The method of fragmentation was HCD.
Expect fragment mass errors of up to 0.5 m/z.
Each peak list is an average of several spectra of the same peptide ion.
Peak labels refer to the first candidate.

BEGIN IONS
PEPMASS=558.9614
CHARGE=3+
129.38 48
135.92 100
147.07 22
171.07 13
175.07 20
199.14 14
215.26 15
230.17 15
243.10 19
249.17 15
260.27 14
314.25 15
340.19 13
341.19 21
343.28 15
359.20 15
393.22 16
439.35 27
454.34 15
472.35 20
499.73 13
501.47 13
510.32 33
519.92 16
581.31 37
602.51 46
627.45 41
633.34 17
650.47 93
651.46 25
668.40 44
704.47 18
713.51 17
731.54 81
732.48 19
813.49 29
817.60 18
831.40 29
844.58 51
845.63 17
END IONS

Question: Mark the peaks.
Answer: 147.07 y1, 260.27 y2, 501.47 y4, 602.51 y5, 731.54 y6, 844.58 y7, 340.19 b3, 439.35 b4, 510.32 b5, 581.31 b6, 831.40 b8, 713.51 y6-18, 668.40 b7 or y12(2+), 732.48 y6 iso1, 845.63 y7 iso1

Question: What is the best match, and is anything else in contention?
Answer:
1) HSDVAASYIETQLIK, near certain, 99%

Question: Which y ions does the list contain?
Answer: y1, y2, y4, y5, y6 and y7.

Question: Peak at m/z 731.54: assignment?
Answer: The peak at m/z 731.54 is assigned to y6, which represents the last 6 residues (ETQLIK), charge 1+.

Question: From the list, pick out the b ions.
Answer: b3, b4, b5, b6 and b8.